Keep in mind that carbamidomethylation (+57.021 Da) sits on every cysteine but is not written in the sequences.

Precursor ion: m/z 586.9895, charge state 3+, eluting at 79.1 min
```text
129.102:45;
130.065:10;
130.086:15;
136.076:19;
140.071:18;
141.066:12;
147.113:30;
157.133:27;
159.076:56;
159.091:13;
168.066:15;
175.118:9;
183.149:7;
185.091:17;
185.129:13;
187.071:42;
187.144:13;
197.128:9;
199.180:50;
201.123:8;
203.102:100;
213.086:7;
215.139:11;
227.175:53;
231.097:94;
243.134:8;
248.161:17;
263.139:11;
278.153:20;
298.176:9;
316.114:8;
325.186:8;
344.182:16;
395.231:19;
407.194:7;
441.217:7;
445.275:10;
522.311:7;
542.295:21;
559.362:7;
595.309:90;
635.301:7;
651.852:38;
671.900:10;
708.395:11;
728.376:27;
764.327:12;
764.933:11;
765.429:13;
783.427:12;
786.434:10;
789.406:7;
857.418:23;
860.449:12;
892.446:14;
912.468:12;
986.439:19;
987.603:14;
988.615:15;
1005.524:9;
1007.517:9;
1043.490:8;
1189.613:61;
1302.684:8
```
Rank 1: TEIILPSLKELDEMK, probability 99%
Mods: none; Chemical formula: C78H135N17O26S; Error: -1.0 ppm; Matched intensity: 57%; Bonds covered: 10 of 14; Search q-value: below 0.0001; Order not shown by the fragments: T1-E2, P6-S7, K9-E10, L11-D12
Annotation:
- 129.102: y1-H2O
- 130.086: y1-NH3
- 147.113: y1
- 185.091: PS internal
- 199.180: II-CO internal
- 201.123: SL internal
- 203.102: a2
- 213.086: b2-H2O
- 215.139: EI-CO internal
- 227.175: II internal
- 231.097: b2
- 243.134: EI internal
- 278.153: y2
- 298.176: LPS internal
- 344.182: b3
- 407.194: y3
- 595.309: y10++
- 635.301: y5
- 651.852: y11++
- 708.395: y12++
- 764.933: y13++
- 765.429: y13++ 13C
- 892.446: y7
- 1005.524: y8
- 1189.613: y10
- 1302.684: y11
Likely interfering peptide: DAEEWFFTK/2 at m/z 586.77, with b2 187.071, y2 248.161, b3 316.114, y3 395.231, y4 542.295, y5 728.376, y6 857.418

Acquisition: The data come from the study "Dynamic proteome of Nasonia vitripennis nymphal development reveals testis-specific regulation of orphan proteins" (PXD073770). The material is from Nasonia vitripennis. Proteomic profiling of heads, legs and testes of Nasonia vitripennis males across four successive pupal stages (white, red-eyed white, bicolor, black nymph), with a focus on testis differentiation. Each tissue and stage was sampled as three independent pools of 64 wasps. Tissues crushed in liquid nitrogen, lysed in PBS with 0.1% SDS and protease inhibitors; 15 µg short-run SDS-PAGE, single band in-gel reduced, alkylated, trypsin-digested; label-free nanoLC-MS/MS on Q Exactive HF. Proteolysis was carried out with trypsin. The mass spectrometer was Q Exactive HF.